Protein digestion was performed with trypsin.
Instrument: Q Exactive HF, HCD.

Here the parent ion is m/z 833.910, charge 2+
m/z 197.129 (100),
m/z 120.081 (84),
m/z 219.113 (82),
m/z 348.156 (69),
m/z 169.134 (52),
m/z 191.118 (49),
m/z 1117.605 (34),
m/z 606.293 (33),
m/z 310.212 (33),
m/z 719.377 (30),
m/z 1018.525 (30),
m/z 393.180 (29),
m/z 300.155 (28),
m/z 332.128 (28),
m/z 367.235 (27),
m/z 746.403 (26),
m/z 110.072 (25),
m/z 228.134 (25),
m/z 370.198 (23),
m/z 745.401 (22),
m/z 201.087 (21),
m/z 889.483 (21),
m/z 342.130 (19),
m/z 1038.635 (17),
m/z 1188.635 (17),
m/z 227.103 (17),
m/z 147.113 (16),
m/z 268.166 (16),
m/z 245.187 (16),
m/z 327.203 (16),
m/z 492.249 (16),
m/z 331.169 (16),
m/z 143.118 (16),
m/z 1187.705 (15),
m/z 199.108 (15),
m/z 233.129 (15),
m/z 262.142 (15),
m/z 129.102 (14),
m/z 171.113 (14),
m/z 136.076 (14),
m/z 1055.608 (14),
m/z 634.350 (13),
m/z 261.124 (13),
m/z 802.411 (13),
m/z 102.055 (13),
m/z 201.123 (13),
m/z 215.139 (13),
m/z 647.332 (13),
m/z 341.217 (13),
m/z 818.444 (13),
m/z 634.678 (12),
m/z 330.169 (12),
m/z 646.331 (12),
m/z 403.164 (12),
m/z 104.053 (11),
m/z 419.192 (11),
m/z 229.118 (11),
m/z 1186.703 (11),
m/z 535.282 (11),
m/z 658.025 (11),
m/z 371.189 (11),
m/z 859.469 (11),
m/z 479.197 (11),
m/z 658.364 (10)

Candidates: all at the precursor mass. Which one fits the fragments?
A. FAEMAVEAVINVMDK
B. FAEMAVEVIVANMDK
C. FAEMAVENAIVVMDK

Answer: A
For the b and y ions, the match counts are 13 for A, 10 for B and 11 for C.

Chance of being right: 99%
Peak labels: {"102.055": "imm. E", "104.053": "imm. M", "120.081": "imm. F", "129.102": "y1-H2O", "147.113": "y1", "191.118": "a2", "219.113": "b2", "262.142": "y2", "300.155": "internal-AVE", "327.203": "internal-VIN", "332.128": "internal-AEM", "348.156": "b3", "393.180": "y3", "403.164": "internal-AEMA", "479.197": "b4", "492.249": "y4", "606.293": "y5", "719.377": "y6", "818.444": "y7", "889.483": "y8", "1018.525": "y9", "1188.635": "y11"}